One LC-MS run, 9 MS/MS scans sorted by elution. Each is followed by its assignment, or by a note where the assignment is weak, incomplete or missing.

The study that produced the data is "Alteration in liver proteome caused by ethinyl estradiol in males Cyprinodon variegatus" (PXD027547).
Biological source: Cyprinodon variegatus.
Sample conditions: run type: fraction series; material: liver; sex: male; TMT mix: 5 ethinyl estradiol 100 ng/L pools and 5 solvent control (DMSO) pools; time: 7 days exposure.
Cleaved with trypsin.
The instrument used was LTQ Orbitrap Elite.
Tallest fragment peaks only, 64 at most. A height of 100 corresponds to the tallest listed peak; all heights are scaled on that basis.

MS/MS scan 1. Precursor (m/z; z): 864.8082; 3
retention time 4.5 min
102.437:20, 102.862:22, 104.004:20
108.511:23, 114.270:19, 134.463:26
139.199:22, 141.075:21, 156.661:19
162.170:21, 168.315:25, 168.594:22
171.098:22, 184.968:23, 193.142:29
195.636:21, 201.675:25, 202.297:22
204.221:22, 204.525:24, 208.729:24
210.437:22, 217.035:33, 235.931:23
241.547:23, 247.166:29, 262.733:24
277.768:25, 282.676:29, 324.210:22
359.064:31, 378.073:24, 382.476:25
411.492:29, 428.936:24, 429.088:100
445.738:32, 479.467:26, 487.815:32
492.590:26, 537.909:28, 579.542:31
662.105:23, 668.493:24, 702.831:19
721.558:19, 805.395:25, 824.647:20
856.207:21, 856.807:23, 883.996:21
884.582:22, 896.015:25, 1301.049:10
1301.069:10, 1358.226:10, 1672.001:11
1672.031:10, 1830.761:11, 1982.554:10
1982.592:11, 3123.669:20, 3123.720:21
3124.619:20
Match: no confident match
Measured neutral mass: 2591.403 Da

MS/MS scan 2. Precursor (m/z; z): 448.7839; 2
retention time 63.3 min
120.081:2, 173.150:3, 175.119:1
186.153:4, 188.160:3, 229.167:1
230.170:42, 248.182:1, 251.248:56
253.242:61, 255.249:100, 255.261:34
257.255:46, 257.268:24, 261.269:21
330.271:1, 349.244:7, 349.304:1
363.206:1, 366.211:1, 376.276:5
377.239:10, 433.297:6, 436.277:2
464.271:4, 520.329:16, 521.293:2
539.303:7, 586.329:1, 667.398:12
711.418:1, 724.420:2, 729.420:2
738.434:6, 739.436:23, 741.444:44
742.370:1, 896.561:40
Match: none found
Measured neutral mass: 895.553 Da

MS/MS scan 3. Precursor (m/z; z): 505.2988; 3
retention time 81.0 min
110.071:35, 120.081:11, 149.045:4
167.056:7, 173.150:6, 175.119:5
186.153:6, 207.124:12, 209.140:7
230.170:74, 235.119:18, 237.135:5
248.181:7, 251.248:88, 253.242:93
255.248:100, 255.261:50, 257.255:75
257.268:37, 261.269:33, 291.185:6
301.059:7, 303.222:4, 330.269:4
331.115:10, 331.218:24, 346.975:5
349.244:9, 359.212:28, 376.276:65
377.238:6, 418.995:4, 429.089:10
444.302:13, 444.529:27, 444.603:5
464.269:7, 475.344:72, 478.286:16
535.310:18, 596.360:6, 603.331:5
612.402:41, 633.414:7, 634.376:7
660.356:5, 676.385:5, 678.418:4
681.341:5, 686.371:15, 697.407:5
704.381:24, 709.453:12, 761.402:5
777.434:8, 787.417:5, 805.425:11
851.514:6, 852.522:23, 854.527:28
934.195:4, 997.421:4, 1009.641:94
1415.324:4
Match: [+229.1629]-EFPTTPHVK[+229.1629] (99%)
Formula: C65[13C]8H114N14[15N]2O18 | Precursor error: +2.6 ppm | Matched intensity: 33% | Measured neutral mass: 1512.875 Da
Marked peaks:
intact tag	230.170
y2	475.344
y1	376.276
y3	612.402
imm(H)	110.071
b1	359.212
b4	704.381
a1	331.218
a2	478.286
b4-H2O	686.371
y4	709.453
imm(F)	120.081
b5	805.425
a5	777.434
a4	676.385
b5-H2O	787.417
b3	603.331

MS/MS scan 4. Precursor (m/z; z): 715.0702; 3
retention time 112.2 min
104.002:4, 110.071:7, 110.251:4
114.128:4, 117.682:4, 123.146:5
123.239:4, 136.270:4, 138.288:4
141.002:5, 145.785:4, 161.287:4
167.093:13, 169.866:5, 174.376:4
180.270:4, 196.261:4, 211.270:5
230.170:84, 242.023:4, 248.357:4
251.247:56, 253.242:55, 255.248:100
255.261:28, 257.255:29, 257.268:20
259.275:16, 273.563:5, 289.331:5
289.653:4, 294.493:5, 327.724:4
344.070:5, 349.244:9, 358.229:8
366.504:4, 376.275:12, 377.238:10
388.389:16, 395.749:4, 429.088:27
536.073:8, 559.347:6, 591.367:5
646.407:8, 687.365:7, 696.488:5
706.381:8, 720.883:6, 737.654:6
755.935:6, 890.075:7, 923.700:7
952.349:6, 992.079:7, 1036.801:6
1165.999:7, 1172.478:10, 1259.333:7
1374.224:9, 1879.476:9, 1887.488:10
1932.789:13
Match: not identified
Measured neutral mass: 2142.189 Da

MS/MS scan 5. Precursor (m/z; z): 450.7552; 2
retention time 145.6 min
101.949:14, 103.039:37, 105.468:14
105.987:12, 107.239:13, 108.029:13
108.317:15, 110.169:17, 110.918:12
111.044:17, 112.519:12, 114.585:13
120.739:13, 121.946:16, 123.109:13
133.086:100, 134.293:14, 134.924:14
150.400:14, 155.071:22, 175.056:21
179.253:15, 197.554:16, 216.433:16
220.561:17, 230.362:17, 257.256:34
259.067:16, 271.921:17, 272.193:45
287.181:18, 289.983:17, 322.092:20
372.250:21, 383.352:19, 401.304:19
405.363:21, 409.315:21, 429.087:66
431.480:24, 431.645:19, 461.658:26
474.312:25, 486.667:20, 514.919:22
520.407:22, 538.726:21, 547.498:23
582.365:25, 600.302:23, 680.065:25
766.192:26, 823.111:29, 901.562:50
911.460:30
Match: unidentified
Measured neutral mass: 899.496 Da

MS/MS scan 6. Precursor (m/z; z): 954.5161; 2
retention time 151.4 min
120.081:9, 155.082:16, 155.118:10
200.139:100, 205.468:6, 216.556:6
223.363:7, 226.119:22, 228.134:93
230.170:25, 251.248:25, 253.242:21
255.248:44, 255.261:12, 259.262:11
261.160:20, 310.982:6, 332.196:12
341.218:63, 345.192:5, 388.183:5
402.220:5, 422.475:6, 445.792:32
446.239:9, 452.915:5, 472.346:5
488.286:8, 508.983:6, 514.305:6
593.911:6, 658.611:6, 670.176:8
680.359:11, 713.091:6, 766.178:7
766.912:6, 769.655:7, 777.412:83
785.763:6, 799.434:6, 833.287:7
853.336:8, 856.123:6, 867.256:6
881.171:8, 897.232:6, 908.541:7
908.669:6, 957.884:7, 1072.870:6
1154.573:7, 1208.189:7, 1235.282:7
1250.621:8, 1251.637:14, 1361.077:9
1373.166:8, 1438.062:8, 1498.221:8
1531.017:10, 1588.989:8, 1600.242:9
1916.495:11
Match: unidentified
Measured neutral mass: 1907.018 Da

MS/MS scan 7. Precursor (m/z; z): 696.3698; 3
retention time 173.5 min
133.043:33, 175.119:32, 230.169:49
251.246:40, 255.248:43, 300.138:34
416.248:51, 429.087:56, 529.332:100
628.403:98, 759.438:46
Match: [+229.1629]-WLVMC[+57.0215]NPGLAEVIAER (90%)
Formula: C90[13C]4H152N23[15N]O25S2 | Precursor error: -1.5 ppm | Matched intensity: 70% | Protein: Alpha-1,4 glucan phosphorylase (A0A3Q2DNK6) | Position in protein: 451-466 | Measured neutral mass: 2086.088 Da
Marked peaks:
b2	529.332
b3	628.403
b1	416.248
intact tag	230.169
b4	759.438
imm(C(cam))	133.043
y1	175.119

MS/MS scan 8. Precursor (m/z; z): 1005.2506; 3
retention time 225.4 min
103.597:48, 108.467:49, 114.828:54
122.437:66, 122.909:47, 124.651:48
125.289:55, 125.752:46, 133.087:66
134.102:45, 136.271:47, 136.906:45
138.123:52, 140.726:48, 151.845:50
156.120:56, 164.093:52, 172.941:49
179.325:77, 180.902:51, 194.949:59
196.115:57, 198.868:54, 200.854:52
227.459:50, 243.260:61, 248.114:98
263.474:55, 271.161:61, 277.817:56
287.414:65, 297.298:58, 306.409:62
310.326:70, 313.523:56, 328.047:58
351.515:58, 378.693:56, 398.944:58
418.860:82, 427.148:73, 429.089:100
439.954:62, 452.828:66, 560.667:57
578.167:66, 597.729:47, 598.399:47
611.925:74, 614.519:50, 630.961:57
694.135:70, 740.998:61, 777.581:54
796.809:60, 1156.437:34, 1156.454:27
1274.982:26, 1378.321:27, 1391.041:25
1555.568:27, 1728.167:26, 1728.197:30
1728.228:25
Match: unassigned
Measured neutral mass: 3012.730 Da

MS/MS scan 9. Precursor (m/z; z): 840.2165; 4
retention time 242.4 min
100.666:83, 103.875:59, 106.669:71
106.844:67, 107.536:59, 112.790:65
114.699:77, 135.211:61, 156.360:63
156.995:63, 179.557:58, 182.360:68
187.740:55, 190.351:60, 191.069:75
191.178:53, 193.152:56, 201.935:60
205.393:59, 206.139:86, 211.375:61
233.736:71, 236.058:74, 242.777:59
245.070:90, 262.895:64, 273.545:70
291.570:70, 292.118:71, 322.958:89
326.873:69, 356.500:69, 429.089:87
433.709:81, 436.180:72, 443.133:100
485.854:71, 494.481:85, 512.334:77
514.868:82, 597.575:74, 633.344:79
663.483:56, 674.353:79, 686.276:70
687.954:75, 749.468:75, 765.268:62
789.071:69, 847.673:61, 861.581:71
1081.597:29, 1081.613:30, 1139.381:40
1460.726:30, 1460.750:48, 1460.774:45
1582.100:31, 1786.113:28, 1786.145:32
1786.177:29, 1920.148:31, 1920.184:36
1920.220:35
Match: no confident match
Measured neutral mass: 3356.837 Da